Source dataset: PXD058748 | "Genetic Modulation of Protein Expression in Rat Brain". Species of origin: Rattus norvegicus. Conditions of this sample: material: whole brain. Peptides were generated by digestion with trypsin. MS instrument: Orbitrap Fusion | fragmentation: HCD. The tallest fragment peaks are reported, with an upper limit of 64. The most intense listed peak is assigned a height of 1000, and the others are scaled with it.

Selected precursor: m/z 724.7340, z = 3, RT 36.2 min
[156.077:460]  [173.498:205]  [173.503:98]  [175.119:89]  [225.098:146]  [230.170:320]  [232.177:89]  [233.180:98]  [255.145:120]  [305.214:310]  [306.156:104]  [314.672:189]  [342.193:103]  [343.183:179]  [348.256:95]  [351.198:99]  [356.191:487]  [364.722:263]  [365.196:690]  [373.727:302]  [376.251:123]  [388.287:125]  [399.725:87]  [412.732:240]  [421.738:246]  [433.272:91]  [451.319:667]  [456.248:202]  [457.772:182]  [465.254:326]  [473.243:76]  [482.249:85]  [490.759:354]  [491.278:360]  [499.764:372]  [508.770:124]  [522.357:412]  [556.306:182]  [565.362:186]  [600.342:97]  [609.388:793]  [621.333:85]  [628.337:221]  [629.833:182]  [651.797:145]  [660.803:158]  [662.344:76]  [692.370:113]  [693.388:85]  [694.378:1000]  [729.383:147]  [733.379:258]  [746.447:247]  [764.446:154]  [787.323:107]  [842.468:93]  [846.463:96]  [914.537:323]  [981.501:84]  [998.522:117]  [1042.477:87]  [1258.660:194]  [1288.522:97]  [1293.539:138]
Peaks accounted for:
- 451.319: y1
- 522.357: y2
- 609.388: y3
- 746.447: y4
- 373.727: y4^2+
- 914.537: y6
- 457.772: y6^2+
- 376.251: b1
- 491.278: b2
- 628.337: b3
- 314.672: b3^2+
- 729.383: b4
- 365.196: b4^2+
- 842.468: b5
- 421.738: b5^2+
- 465.254: b6^2+
- 508.770: b7^2+
- 1258.660: b9
- 629.833: b9^2+
- 364.722: y4-H2O^2+
- 356.191: b4-H2O^2+
- 412.732: b5-H2O^2+
- 456.248: b6-H2O^2+
- 998.522: b7-H2O
- 499.764: b7-H2O^2+
- 556.306: b8-H2O^2+
- 348.256: a1
- 600.342: a3
- 225.098: internal HS
- 306.156: internal PAH
- 305.214: tag ion
Sequence: (+304.21)-ADHTLSSLEPAHSAK(+304.21)
Confidence in the match: 0.99
Mods: a TMTpro tag on the N-terminus and a TMTpro tag on K15
Elemental formula: C82[13C]14H156N22[15N]4O30
Calculated monoisotopic mass: 2171.1832 Da
Precursor mass error: -1.4 ppm
Backbone bonds with an ion: 12 of 14
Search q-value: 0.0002
Taxon: Rattus norvegicus
Neutral mass: 2171.180 Da